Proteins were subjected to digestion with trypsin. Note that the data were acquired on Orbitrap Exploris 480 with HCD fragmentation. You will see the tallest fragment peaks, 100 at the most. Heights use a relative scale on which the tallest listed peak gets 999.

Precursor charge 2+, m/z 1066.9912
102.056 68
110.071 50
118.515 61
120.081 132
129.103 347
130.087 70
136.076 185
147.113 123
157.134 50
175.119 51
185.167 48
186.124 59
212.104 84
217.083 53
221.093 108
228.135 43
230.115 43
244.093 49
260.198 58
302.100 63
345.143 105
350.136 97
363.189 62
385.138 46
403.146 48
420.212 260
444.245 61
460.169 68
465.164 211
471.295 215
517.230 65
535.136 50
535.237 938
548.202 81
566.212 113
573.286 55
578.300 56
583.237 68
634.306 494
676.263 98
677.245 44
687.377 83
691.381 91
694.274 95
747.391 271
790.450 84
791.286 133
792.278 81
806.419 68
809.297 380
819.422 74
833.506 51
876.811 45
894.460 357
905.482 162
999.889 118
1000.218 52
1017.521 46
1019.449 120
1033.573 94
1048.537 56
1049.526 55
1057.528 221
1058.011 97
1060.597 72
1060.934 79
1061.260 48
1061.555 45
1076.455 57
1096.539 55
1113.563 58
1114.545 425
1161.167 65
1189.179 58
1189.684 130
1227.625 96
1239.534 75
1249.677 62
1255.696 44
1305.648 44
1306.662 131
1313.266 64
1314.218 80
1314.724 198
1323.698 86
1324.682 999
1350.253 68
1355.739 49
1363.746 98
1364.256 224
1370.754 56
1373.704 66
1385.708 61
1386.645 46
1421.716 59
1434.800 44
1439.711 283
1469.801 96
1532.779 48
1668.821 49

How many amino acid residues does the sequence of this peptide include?
19 residues in total.

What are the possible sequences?
1. YGEDTQDPLGYFIVN[Deamidated]GSEK [almost certain, 99%]

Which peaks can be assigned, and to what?
y1 = 147.113, y3 = 363.189, y4 = 420.212, y5 = 535.237, y6 = 634.306, y7 = 747.391, y8 = 894.460, y9 = 1057.528, y10 = 1114.545, y11 = 1227.625, y12 = 1324.682, y13 = 1439.711, y15 = 1668.821, b2 = 221.093, b3 = 350.136, b4 = 465.164, b5 = 566.212, b6 = 694.274, b7 = 809.297, b10 = 1076.455, y1-H2O = 129.103, y1-NH3 = 130.087, y5-H2O = 517.230, y10-H2O = 1096.539, y12-H2O = 1306.662, b5-H2O = 548.202, b6-H2O = 676.263, b6-NH3 = 677.245, b7-H2O = 791.286, b7-NH3 = 792.278, int TQ-H2O = 212.104, int DT = 217.083, int TQ = 230.115, int QD = 244.093, int GED = 302.100, int DTQ = 345.143, int GEDT = 403.146, int DTQD = 460.169, int PLGYF = 578.300, int PLGYFI = 691.381, E immonium = 102.056, F immonium = 120.081, Y immonium = 136.076

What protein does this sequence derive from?
DNA-directed RNA polymerase (rpoB2, Q6LXJ0, Methanococcus maripaludis), residues 139 to 157.

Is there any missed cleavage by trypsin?
None.

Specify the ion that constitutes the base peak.
The ion y12 accounts for m/z 1324.682: the last 12 residues (PLGYFIVNGSEK), charge 1+.

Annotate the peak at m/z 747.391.
The signal at m/z 747.391 is annotated y7: the last 7 residues (IVNGSEK), charge 1+.